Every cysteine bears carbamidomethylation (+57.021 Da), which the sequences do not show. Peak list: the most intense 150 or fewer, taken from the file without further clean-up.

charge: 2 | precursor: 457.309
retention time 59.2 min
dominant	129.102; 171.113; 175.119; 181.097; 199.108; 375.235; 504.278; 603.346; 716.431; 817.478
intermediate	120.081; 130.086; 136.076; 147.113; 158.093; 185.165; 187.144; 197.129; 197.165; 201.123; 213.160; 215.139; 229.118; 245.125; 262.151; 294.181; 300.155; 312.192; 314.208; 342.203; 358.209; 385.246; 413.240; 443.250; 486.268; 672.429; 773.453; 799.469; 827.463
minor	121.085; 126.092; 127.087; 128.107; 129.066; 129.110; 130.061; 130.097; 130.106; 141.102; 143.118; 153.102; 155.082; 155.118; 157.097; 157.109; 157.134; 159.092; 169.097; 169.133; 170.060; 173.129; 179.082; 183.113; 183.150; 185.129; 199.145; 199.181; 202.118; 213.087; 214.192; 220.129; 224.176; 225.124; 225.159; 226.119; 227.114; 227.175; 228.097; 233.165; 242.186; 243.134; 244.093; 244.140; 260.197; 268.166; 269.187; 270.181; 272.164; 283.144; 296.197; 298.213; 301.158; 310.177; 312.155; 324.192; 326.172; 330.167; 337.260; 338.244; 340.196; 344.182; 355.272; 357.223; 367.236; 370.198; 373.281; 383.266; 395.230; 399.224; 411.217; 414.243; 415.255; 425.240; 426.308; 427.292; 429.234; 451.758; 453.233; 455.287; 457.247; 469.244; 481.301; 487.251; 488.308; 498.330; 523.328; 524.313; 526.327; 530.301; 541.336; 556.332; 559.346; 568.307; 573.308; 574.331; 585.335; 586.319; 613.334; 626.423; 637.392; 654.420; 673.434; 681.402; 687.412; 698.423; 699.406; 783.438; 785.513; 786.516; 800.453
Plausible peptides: {"KLLADLIK": "90%"}
Modified residues: none | Molecular formula: C43H80N10O11 | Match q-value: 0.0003 | Organism: Treponema denticola | Order not shown by the fragments: none
Fragment assignments: y(1)-H2O at 129.102; y(1)-NH3 at 130.086; y(1) at 147.113; a(2) at 214.192; b(2)-H2O at 224.176; b(2)-NH3 at 225.159; b(2) at 242.186; y(2) at 260.197; b(3)-H2O at 337.260; b(3)-NH3 at 338.244; b(3) at 355.272; y(3) at 373.281; b(4) at 426.308; y(4) at 488.308; b(5)-H2O at 523.328; b(5)-NH3 at 524.313; b(5) at 541.336; y(5) at 559.346; a(6) at 626.423; b(6)-NH3 at 637.392; b(6) at 654.420; y(6) at 672.429; y(6) 13C at 673.434; y(7) at 785.513; y(7) 13C at 786.516

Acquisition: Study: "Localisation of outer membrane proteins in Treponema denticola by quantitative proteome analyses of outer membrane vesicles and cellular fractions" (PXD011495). The sample derives from Treponema denticola ATCC 35405. The sample: strain: ATCC 35405. Proteolysis: trypsin. For these measurements the instrument was Q Exactive and fragmentation was done by HCD.